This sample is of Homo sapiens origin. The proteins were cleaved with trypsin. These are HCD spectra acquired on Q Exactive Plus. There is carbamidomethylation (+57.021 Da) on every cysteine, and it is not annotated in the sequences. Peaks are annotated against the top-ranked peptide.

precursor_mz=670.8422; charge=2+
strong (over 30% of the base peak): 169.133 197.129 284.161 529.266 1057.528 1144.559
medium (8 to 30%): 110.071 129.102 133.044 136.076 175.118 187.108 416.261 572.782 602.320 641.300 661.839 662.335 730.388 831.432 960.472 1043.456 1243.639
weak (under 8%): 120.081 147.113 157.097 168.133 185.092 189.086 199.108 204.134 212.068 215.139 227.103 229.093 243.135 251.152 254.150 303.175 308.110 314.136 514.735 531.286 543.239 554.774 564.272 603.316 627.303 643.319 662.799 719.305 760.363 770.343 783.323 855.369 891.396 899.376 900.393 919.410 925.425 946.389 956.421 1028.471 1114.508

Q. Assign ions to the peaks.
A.
m/z 157.097: internal SP-CO
m/z 169.133: a(2)
m/z 175.118: y(1)
m/z 185.092: internal SP
m/z 187.108: internal VS
m/z 197.129: b(2)
m/z 199.108: internal PE-CO
m/z 227.103: internal PE
m/z 284.161: b(3)
m/z 303.175: y(2)
m/z 314.136: internal SPE
m/z 416.261: y(3)
m/z 529.266: y(9) 2+
m/z 531.286: y(4)
m/z 564.272: y(10)-NH3 2+
m/z 572.782: y(10) 2+
m/z 602.320: y(5)
m/z 661.839: precursor-H2O 2+
m/z 662.335: precursor-NH3 2+
m/z 730.388: y(6)
m/z 831.432: y(7)
m/z 925.425: b(9)
m/z 960.472: y(8)
m/z 1057.528: y(9)
m/z 1144.559: y(10)
m/z 1243.639: y(11)

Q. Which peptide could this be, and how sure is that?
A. PVSPETQADLQR
Match probability: 99%

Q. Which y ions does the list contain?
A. y1, y2, y3, y4, y5, y6, y7, y8, y9, y10 and y11.

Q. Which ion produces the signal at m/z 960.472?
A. Peak m/z 960.472 -> y(8): the last 8 residues (ETQADLQR), charge 1+.

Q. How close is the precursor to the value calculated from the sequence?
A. Taking 670.8439 as the calculated m/z, the error equals -2.5 ppm.

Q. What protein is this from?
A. NHS-like protein 3 (NHSL3, Q9P206), residues 927 to 938.